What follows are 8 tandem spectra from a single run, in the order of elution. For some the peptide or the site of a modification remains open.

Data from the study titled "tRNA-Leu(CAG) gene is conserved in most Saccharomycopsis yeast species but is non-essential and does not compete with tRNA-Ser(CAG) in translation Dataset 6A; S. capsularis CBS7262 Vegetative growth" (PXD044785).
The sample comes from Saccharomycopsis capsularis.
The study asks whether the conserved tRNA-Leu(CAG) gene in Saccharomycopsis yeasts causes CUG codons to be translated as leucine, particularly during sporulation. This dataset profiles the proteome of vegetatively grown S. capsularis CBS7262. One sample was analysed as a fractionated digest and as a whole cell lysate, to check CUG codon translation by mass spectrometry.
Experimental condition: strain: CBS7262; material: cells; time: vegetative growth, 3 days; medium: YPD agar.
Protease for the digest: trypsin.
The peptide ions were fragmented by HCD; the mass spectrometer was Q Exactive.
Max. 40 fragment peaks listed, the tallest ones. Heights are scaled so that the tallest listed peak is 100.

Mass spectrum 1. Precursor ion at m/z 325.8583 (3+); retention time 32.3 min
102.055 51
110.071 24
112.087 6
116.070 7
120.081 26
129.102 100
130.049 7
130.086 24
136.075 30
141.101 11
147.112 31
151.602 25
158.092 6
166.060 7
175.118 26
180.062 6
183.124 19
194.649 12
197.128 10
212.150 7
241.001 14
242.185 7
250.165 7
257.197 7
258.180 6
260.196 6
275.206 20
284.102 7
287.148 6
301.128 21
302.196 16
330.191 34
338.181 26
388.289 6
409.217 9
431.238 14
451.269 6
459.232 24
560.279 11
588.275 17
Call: (+26.02)-RFEEIKK, 80%
Matched peaks:
mz,ion
102.06,E immonium
112.09,R-NH3 immonium
120.08,F immonium
129.10,y1-H2O
130.09,y1-NH3
147.11,y1
183.12,b1
194.65,y3²⁺
250.17,y4-H2O²⁺
257.20,y2-H2O
258.18,y2-NH3
275.21,y2
302.20,a2
330.19,b2
388.29,y3
431.24,a3
459.23,b3
560.28,a4
588.28,b4

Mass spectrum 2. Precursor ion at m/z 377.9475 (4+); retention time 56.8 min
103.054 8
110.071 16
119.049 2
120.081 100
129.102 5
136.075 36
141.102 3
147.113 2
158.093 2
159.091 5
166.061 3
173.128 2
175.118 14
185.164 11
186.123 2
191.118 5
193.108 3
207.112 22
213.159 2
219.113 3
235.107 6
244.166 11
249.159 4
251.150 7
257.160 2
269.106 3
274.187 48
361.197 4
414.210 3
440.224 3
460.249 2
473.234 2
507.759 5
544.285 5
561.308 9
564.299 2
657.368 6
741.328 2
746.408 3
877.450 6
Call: FAYLHMKTND(+14.02)VR, 75%; else FAYLHMK(+14.02)TNDVR, 15%
Too few site-determining ions to place the modification firmly.
Matched peaks (first sequence):
mz,ion
110.07,H immonium
120.08,F immonium
136.08,Y immonium
158.09,y1-NH3
175.12,y1
191.12,a2
207.11,internal AY-CO
219.11,b2
235.11,internal AY
251.15,internal LH
257.16,y2-NH3
269.11,internal HM
274.19,y2
414.21,internal YLH
473.23,internal KTND(+14.02)
507.76,y8²⁺
564.30,y9²⁺
746.41,y6
877.45,y7

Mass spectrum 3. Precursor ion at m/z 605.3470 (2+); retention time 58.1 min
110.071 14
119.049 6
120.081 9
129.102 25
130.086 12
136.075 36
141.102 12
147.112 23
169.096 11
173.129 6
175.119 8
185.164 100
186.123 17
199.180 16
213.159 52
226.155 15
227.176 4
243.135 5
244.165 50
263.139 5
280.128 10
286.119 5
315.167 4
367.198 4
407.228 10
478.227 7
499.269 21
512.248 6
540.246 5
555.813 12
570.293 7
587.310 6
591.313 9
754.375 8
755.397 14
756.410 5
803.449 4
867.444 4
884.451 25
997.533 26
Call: VLIEK(+57.02)YYPK, 75%
Matched peaks:
mz,ion
129.10,y1-H2O
130.09,y1-NH3
136.08,Y immonium
147.11,y1
185.16,a2
199.18,internal LI-CO
213.16,b2
226.16,y2-H2O
227.18,internal LI
243.14,internal IE
244.17,y2
315.17,internal EK(+57.02)
407.23,y3
478.23,internal EK(+57.02)Y
499.27,y7²⁺
512.25,internal K(+57.02)YY
555.81,y8²⁺
570.29,y4
591.31,internal IEK(+57.02)Y
755.40,y5
884.45,y6
997.53,y7

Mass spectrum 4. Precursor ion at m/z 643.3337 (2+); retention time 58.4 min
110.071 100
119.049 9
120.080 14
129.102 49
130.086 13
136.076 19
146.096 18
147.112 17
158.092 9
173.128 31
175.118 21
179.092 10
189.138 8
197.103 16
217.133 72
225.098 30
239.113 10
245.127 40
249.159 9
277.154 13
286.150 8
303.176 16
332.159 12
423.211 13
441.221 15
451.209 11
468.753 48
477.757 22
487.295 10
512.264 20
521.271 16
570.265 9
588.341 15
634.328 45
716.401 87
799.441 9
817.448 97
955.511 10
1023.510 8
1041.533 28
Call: (+26.02)-FASHTGATAIAGR, 90%
Calculated monoisotopic mass: 1284.6575 Da
Cleavages seen: 8 of 12
Matched peaks:
mz,ion
110.07,H immonium
120.08,F immonium
146.10,a1
158.09,y1-NH3
175.12,y1
197.10,internal SH-CO
217.13,a2
225.10,internal SH
239.11,internal HT
245.13,b2
286.15,y3-NH3
303.18,y3
332.16,b3
451.21,b4-H2O
468.75,y10-H2O²⁺
477.76,y10²⁺
487.30,y5
512.26,y11-H2O²⁺
521.27,y11²⁺
570.27,b5
588.34,y6
634.33,parent-H2O²⁺
716.40,y8
799.44,y9-H2O
817.45,y9
1041.53,y11

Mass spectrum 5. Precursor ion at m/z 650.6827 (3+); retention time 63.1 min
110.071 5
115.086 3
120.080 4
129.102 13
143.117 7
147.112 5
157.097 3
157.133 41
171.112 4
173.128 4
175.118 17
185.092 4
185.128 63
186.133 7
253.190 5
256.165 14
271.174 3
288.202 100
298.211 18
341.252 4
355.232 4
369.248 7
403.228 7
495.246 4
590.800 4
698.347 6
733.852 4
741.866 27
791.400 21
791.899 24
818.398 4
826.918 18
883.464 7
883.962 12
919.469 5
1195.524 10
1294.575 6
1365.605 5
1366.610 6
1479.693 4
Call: LALAVSNTTK(+57.02)GYRDDLR, 60%; else LALAVSNTTKGYRD(+57.02)DLR, 5%
Too few site-determining ions to place the modification firmly.
Matched peaks (first sequence):
mz,ion
143.12,internal AV-CO
157.13,a2
171.11,internal AV
175.12,y1
185.13,b2
186.13,b2 iso1
256.17,internal ALA
271.17,y2-NH3
288.20,y2
298.21,b3
341.25,a4
355.23,internal ALAV
369.25,b4
403.23,y3
590.80,y9²⁺
698.35,y11²⁺
741.87,y12²⁺
791.40,y13²⁺
791.90,y13²⁺ iso1
818.40,y14-NH3²⁺
826.92,y14²⁺
883.46,y15²⁺
883.96,y15²⁺ iso1

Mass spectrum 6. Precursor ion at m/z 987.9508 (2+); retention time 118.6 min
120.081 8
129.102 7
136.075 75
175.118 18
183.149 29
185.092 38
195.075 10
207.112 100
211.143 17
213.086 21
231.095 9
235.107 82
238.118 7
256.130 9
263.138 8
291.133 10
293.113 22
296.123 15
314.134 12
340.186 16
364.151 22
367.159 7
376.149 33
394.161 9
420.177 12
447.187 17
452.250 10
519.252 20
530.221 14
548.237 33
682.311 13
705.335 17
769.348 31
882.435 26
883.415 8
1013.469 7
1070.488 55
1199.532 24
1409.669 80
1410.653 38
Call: AYETTPLEGMLSYSQQ(+0.98)R, 55%; else AYETTPLEGMLSYSQ(+0.98)QR, 40%
Too few site-determining ions to place the modification firmly.
Matched peaks (first sequence):
mz,ion
136.08,Y immonium
175.12,y1
183.15,internal PL-CO
207.11,a2
211.14,internal PL
213.09,internal ET-H2O
231.10,internal ET
235.11,b2
293.11,internal YE
340.19,internal PLE
364.15,b3
376.15,internal YET-H2O
394.16,internal YET
447.19,b4-H2O
519.25,y4
548.24,b5-H2O
682.31,y5
705.34,y12²⁺
769.35,y6
882.44,y7
1013.47,y8
1070.49,y9
1199.53,y10
1409.67,y12

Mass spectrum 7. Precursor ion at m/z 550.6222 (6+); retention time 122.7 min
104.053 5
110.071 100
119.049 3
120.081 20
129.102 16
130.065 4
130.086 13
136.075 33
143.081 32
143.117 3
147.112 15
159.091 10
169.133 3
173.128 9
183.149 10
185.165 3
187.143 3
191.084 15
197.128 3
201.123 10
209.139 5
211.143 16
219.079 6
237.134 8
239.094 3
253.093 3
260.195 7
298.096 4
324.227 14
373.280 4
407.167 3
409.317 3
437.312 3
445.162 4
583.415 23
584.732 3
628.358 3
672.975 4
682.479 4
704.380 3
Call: ISMFC(+57.02)HVGPDHVLGVHDLNSTYHVPLLLK, 60%
Matched peaks:
mz,ion
104.05,M immonium
110.07,H immonium
120.08,F immonium
129.10,y1-H2O
130.09,y1-NH3
136.08,Y immonium
147.11,y1
169.13,internal VP-CO
173.13,a2
183.15,internal PL-CO
187.14,y3²⁺
191.08,internal SM-CO
197.13,internal VP
201.12,b2
209.14,internal HV-CO
211.14,internal PL
219.08,internal SM
237.13,internal HV
253.09,internal DH
260.20,y2
298.10,internal C(+57.02)H
324.23,internal PLL
373.28,y3
407.17,internal GPDH
437.31,internal PLLL
445.16,internal FC(+57.02)H
583.42,y5
682.48,y6

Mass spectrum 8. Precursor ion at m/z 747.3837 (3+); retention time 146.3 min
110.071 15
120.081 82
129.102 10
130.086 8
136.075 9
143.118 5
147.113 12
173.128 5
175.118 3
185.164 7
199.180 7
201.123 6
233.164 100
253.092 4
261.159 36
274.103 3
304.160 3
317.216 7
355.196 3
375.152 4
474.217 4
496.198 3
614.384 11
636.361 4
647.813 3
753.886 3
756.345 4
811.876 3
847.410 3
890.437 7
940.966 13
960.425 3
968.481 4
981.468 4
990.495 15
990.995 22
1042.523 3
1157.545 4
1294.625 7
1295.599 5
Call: FIVTSADVIHDFC(+57.02)VPSLGLK + a sodium ion in place of a proton (+21.982 Da) (site open), 90%
Matched peaks:
mz,ion
110.07,H immonium
120.08,F immonium
129.10,y1-H2O
130.09,y1-NH3
147.11,y1
173.13,internal VT-CO
201.12,internal VT
233.16,a2
261.16,b2
274.10,internal SAD
317.22,y3
355.20,internal PSLG
375.15,internal TSAD
614.38,y6
647.81,y11²⁺
753.89,y13²⁺
890.44,y16²⁺
940.97,y17²⁺
990.50,y18²⁺
991.00,b18²⁺
1157.55,y10
1294.63,y11